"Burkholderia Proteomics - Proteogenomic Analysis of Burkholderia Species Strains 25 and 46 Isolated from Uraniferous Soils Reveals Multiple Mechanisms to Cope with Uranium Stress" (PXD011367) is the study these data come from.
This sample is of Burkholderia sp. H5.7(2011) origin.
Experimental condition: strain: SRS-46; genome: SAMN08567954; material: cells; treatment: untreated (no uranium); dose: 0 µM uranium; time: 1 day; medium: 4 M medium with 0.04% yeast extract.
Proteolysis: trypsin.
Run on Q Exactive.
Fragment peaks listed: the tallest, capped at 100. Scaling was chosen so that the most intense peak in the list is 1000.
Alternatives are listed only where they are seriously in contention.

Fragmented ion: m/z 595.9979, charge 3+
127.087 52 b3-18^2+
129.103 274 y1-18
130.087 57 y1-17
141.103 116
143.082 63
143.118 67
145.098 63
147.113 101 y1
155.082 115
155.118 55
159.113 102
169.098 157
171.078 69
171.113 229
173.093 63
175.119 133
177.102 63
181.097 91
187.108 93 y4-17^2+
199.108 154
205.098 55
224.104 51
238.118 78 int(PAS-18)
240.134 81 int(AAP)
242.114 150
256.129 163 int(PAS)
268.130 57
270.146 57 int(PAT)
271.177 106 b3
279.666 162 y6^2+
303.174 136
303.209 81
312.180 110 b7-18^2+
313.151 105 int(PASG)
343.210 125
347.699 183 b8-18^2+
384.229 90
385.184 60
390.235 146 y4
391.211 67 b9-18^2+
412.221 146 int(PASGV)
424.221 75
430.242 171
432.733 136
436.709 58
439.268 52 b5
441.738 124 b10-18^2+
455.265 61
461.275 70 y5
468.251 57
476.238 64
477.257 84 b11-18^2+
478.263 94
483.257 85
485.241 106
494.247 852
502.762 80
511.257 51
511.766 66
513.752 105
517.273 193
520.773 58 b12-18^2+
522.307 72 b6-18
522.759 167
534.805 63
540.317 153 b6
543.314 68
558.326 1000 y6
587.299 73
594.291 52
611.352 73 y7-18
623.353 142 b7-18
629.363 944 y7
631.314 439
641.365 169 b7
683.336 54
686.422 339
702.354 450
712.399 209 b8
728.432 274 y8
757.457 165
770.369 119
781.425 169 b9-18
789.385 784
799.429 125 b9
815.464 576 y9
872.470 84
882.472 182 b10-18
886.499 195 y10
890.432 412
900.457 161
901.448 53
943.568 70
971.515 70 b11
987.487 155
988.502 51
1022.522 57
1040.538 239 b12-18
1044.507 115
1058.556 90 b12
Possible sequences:
1) KAAPATTASTASVAPASGVK, 99%
Calculated monoisotopic mass: 1784.9632 Da
Bond coverage: 14 of 19
Observed mass: 1784.972 Da